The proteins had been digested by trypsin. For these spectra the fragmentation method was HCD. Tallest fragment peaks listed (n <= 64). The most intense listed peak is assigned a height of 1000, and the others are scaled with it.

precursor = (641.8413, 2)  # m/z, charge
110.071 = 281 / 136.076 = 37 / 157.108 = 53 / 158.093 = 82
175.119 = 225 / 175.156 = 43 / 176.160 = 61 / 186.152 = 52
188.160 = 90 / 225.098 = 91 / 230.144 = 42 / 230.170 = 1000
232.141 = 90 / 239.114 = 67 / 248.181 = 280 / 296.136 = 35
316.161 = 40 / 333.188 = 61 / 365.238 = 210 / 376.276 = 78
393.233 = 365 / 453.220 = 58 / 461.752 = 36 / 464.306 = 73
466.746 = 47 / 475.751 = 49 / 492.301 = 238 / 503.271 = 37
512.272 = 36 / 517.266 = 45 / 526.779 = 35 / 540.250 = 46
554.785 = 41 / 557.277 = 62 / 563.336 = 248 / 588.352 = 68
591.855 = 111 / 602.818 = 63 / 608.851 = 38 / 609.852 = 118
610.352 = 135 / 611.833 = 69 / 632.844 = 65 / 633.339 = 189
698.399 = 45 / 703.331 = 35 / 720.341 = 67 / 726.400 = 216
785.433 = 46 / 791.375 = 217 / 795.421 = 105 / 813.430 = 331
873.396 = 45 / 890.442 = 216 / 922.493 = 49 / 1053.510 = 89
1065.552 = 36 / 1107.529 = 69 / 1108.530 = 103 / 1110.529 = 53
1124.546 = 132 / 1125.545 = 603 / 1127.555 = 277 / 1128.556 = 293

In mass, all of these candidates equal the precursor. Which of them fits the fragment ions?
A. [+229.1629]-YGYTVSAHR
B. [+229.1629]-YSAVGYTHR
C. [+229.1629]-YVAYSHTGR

The answer is C. Matched b and y ions stand at 5 for A, 4 for B and 14 for C.

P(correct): 0.99
Fragment annotation:
175.12	y1
232.14	y2
333.19	y3
557.28	y5
720.34	y6
791.38	y7
890.44	y8
393.23	b1
492.30	b2
563.34	b3
726.40	b4
813.43	b5
475.75	b6^2
554.79	b8^2
157.11	y1-18
158.09	y1-17
316.16	y3-17
453.22	y4-17
540.25	y5-17
795.42	b5-18
466.75	b6-18^2
517.27	b7-18^2
365.24	a1
464.31	a2
785.43	a5
632.84	precursor-18^2
225.10	int(SH)
239.11	int(HT)
296.14	int(HTG)
110.07	immonium H
136.08	immonium Y
230.17	intact tag